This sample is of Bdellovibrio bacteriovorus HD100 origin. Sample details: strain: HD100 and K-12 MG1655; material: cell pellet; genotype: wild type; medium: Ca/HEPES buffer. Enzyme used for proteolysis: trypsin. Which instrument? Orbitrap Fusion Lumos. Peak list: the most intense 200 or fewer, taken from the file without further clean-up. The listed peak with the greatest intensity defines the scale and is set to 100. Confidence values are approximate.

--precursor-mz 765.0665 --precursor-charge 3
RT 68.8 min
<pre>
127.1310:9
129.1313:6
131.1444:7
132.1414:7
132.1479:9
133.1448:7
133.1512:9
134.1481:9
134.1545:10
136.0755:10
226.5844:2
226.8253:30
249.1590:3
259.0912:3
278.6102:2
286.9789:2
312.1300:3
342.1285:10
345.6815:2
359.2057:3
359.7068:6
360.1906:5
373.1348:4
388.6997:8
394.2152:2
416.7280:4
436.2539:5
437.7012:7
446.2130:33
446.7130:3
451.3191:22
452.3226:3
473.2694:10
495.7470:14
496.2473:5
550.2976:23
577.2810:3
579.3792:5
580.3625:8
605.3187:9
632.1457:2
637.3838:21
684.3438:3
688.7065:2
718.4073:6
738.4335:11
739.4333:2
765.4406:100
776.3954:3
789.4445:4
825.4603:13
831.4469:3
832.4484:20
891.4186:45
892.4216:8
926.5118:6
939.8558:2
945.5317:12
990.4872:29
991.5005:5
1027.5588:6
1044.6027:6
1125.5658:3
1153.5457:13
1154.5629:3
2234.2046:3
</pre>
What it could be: {"[+304.2071]-MNPEDVYLTTSTGEK[+304.2071]": 0.99}
Chemical formula: C87[13C]14H163N19[15N]4O34S
Theoretical neutral mass: 2292.1805 Da
Precursor error: -1.2 ppm
Intensity explained: 48%
Cleavages seen: 13 of 14
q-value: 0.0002
Source protein: Putative Phospholipase/Carboxylesterase (Bd1031, Q6MP35)
Location: 43-57
Species: Bdellovibrio bacteriovorus
Order not shown by the fragments: P3-E4
Interpreted peaks: 451.32 y1; 580.36 y2; 637.38 y3; 738.43 y4; 825.46 y5; 926.51 y6; 1027.56 y7; 436.25 b1; 550.30 b2; 776.40 b4; 891.42 b5; 990.49 b6; 1153.55 b7; 342.13 PED internal; 136.08 immonium Y; 127.13 reporter; 129.13 reporter; 131.14 reporter; 132.14 reporter; 132.15 reporter; 133.14 reporter; 133.15 reporter; 134.15 reporter; 134.15 reporter; 452.32 y1 13C; 739.43 y4 13C; 892.42 b5 13C